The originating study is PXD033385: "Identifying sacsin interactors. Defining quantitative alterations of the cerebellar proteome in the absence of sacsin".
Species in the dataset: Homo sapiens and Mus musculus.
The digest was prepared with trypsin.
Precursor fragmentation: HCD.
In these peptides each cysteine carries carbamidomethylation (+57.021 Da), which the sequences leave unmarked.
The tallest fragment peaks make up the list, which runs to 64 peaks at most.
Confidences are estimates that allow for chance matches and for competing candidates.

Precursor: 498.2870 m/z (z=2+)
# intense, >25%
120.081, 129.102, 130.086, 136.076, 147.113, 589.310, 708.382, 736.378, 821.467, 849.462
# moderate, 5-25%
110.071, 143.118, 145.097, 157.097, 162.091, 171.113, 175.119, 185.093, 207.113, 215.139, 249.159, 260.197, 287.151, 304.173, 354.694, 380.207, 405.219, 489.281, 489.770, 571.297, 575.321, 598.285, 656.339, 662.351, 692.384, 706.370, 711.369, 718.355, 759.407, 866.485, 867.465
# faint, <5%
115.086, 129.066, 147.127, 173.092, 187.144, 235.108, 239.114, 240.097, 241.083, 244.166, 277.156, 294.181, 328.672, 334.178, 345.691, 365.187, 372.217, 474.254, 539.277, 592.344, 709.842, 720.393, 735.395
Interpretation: FRTPSFLK (probable, 95%)
PTMs: none; Calculated mass: 994.5600 Da; Share of listed intensity explained: 65%; Precursor neutral mass: 994.559 Da; Residues the ladder does not order: F1-R2, T3-S5
Fragment annotation:
| m/z | ion |
|---|---|
| 147.113 | y1 +K |
| 260.197 | y2 +L |
| 304.173 | b2 +FR |
| 589.310 | b5 +TPS |
| 736.378 | b6 +F |
| 849.462 | b7 +L |
| 129.102 | y1-H2O |
| 130.086 | y1-NH3 |
| 287.151 | b2-NH3 |
| 571.297 | b5-H2O |
| 708.382 | a6 |
| 821.467 | a7 |
| 489.281 | prec-H2O^2 |
| 489.770 | prec-NH3^2 |
| 157.097 | internal-PS-CO |
| 185.093 | internal-PS |
| 120.081 | imm F |
Probable co-eluting peptide: FSPSPLSMK (2+), giving b2 235.108, y3 365.187, y5 575.321, y6 662.351, y7 759.407